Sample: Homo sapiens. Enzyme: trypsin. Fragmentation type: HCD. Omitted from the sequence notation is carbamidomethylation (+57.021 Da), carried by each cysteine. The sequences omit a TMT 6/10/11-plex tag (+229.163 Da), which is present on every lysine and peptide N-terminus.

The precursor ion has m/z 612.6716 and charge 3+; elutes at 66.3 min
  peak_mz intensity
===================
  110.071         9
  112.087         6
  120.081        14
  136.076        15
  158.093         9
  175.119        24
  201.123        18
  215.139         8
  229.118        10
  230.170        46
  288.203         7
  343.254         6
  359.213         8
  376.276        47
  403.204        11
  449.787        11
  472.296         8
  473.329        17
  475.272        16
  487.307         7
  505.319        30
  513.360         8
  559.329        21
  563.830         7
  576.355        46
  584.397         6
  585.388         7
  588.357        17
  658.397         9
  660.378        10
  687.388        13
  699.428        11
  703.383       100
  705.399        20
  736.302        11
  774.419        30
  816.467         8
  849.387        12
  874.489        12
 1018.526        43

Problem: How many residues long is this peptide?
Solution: Number of residues: 13.

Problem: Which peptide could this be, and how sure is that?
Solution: GSTLDLSDLEAEK
Assignment confidence: 99%

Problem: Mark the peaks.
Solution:
201.123  internal-LS
215.139  internal-TL
229.118  internal-LD
230.170  tag ion
376.276  y(1)
475.272  b(3)
487.307  y(2)-18
505.319  y(2)
559.329  y(3)-17
576.355  y(3)
588.357  b(4)
687.388  y(4)-18
703.383  b(5)
705.399  y(4)
816.467  b(6)
1018.526  b(8)

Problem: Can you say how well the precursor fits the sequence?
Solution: Since the calculated m/z is 612.6716, the error works out to 0.0 ppm.

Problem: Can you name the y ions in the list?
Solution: y1, y2, y3 and y4.

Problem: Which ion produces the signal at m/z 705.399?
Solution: m/z 705.399 is y(4): the last 4 residues (EAEK), charge 1+.